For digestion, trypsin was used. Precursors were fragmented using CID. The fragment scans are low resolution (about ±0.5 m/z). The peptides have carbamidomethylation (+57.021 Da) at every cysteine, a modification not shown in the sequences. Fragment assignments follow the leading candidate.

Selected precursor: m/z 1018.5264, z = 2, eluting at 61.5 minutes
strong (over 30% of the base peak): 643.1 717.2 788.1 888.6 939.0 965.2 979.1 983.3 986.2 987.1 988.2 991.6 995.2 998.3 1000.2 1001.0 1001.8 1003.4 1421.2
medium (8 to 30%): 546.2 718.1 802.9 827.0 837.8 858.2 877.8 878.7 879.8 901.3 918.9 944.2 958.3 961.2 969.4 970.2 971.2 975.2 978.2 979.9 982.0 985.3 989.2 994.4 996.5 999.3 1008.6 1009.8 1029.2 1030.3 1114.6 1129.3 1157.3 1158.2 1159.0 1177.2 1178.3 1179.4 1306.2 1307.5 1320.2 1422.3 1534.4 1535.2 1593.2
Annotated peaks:
546.2 y5
717.2 y7
788.1 y8
901.3 y9
1306.2 y12
1421.2 y13
1534.4 y14
888.6 y17++
858.2 b8
1003.4 b9-H2O
718.1 y7 isotope
1422.3 y13 isotope
Putative peptide: IM(+15.99)AGLLDQYNLAGNSQALK [secure, 99%]
Chemical formula: C88H146N24O29S; Calculated mass: 2035.0408 Da; Error: -1.3 ppm; Intensity explained: 23%; Bond coverage: 9 of 18; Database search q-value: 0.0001; Precursor neutral mass: 2035.038 Da